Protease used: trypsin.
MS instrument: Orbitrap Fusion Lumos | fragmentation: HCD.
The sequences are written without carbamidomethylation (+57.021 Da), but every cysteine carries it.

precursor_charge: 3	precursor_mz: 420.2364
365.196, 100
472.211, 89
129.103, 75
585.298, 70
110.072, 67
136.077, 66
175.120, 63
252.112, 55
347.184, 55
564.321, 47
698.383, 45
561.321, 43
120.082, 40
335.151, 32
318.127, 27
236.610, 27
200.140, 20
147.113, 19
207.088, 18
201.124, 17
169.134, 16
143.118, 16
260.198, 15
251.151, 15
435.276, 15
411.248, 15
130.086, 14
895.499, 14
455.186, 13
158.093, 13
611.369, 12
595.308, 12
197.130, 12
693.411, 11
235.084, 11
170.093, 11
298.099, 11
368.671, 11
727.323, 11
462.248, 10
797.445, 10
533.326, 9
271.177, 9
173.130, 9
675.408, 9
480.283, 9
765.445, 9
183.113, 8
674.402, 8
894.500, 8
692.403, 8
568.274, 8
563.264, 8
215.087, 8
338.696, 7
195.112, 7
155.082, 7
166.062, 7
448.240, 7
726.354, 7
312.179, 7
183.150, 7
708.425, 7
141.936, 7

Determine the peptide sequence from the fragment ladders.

The precursor ion at m/z 420.2364 carries charge 3+, so its neutral mass is 1257.687 Da.

y ions, from the C-terminus, starting at water plus a proton (19.018):
y1 175.120: +156.102 = R
y2 335.151: +160.031 = C(+57.02)
y3 472.211: +137.060 = H
y4 585.298: +113.087 = L/I
y5 698.383: +113.085 = L/I
y6 797.445: +99.062 = V
y7 894.500: +97.055 = P
What is left from the last y ion to MH+: 364.19 = a gap of unknown composition

The b ladder begins at 1.007 (a proton) and is read from the N-terminus:
b2 252.112: +251.105 = a mass that would fit H + N
b3 365.196: +113.084 = L/I
b4 462.248: +97.052 = P
b5 561.321: +99.073 = V
b6 674.402: +113.081 = L/I

Combined: <251.105>LPVLLHCR. These steps give only the mass of each gap. Leu and Ile weigh the same, so both are written L.

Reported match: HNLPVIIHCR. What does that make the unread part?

HN weighs 251.102, for the gap of 251.105.
Total: 1257.676 Da calculated, 1257.687 Da from the precursor.

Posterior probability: 99%
Peak identities: [(175.120, "y1"), (335.151, "y2"), (472.211, "y3"), (236.610, "y3²⁺"), (585.298, "y4"), (698.383, "y5"), (797.445, "y6"), (894.500, "y7"), (252.112, "b2"), (365.196, "b3"), (462.248, "b4"), (561.321, "b5"), (674.402, "b6"), (158.093, "y1-NH3"), (318.127, "y2-NH3"), (455.186, "y3-NH3"), (568.274, "y4-NH3"), (235.084, "b2-NH3"), (347.184, "b3-H2O"), (533.326, "a5"), (169.134, "int(PV-CO)"), (197.130, "int(PV)"), (251.151, "int(IH)"), (298.099, "int(HC)"), (110.072, "imm(H)")]